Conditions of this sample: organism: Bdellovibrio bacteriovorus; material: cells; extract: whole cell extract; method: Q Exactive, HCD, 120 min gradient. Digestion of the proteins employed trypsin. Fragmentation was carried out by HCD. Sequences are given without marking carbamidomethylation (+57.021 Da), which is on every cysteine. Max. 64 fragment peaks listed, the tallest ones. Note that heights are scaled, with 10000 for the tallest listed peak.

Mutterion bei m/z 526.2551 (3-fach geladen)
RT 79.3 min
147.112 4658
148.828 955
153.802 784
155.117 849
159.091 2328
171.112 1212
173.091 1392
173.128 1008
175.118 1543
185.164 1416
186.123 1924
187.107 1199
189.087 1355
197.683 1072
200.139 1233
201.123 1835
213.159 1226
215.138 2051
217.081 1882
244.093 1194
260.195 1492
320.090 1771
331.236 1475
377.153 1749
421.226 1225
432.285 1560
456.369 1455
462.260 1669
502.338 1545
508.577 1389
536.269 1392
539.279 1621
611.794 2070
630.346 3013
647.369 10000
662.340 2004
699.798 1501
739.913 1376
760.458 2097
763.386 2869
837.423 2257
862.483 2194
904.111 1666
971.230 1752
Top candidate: M(ox)DGHSSWLNTTALK (95%)
Formula: C67H105N19O23S
Theoretical neutral mass: 1575.7351 Da
Precursor error: +5.3 ppm
Share of listed intensity explained: 35%
Bonds covered: 7 of 13
From protein: Predicted metal-dependent hydrolase (Bd3303, Q6MI67)
Labelled peaks:
147.112,y1
159.091,imm W
260.195,y2
320.090,b3
331.236,y3
432.285,y4
630.346,y6-17
647.369,y6
760.458,y7